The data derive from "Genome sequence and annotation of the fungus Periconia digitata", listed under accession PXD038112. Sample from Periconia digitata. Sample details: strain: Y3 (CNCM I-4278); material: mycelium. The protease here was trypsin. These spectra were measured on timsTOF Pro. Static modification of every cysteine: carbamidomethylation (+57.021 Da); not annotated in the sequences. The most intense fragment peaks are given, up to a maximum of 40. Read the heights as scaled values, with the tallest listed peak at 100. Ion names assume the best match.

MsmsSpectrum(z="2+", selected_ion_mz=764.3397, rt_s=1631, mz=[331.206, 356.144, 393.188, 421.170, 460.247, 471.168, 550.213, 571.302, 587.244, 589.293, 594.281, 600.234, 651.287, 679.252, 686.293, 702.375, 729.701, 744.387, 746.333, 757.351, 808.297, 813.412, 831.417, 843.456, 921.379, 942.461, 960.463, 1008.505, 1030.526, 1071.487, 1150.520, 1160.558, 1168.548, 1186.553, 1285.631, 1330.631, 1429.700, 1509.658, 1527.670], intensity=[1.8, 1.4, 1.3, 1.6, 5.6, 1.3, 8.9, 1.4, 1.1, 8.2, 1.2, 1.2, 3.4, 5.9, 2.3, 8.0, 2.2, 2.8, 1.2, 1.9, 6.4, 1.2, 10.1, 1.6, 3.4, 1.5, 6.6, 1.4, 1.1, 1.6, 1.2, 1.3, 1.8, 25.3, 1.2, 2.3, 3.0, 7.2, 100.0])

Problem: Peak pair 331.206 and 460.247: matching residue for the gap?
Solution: Measured gap 129.041 versus residue mass 129.043: a match to glutamate (E).

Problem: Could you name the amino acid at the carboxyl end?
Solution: R, arginine.

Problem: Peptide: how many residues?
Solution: Residues: 13.

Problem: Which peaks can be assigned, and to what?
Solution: 331.206 y3+, 460.247 y4+, 589.293 y5+, 702.375 y6+, 831.417 y7+, 960.463 y8+, 1186.553 y10+, 651.287 y11++, 813.412 y7-H2O+, 942.461 y8-H2O+, 1071.487 y9-H2O+, 1168.548 y10-H2O+, 421.170 b4-H2O+, 550.213 b5-H2O+, 679.252 b6-H2O+, 808.297 b7-H2O+, 921.379 b8-H2O+, 1527.670 prec+, 356.144 internal PEE, 471.168 internal DPEE

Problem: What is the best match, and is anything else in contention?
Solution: EPDPEEELEEGVR
P(correct): 99%

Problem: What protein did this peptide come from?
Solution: Cns1/TTC4 wheel domain-containing protein (PDIGIT_LOCUS7657, A0A9W4XR91), residues 111 to 123.

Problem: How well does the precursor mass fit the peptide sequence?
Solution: Taking 764.3441 as the calculated m/z, the error equals -5.8 ppm.

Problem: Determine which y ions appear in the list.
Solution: y3, y4, y5, y6, y7, y8, y10 and y11.